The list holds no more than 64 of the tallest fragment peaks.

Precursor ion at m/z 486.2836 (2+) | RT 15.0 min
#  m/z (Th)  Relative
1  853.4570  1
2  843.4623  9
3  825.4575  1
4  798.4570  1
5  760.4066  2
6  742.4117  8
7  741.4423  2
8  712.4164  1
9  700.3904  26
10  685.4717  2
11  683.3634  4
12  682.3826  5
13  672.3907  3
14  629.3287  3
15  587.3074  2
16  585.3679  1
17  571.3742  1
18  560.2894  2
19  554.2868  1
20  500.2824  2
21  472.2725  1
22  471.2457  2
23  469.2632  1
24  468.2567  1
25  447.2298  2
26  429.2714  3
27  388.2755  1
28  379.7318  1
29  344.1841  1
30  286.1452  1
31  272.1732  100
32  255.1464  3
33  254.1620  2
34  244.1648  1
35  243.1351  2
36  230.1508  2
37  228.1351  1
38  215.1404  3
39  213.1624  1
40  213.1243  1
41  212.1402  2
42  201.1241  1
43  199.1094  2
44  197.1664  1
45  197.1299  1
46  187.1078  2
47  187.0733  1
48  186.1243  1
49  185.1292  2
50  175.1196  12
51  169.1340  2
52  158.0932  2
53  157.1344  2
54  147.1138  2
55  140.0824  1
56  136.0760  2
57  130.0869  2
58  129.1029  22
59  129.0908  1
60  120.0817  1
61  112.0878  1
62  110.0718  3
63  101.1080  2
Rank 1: KTLELDPR
Assignment confidence: 0.99
Other contenders: none
Mods: none; Theoretical neutral mass: 970.5447 Da; Explained intensity: 71%; Backbone bonds with an ion: 7 of 7; Order not shown by the fragments: none
What each peak is: y1 175.1196; y2 272.1732; y4 500.2824; y5 629.3287; y6 742.4117; y7 843.4623; b2 230.1508; b5 585.3679; b6 700.3904; y1-17 158.0932; y2-18 254.1620; y2-17 255.1464; y7-18 825.4575; b2-18 212.1402; b2-17 213.1243; b6-18 682.3826; b6-17 683.3634; a1 101.1080; a6 672.3907; int TL-18 197.1299; int TL 215.1404; int LE 243.1351; int TLE 344.1841; int LELD 471.2457; R-17 immonium 112.0878

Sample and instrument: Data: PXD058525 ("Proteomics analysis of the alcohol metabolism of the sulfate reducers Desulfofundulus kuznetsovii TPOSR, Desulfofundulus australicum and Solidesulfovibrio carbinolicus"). Conditions of this sample: material: cells; genotype: wild type; treatment: electron donor: methanol; dose: 20 mM; medium: sulfate basal medium with cobalt and vitamin B12; time: mid-exponential phase. The proteins underwent trypsin digestion. Instrument used: Orbitrap Exploris 480. Fragmentation used: HCD.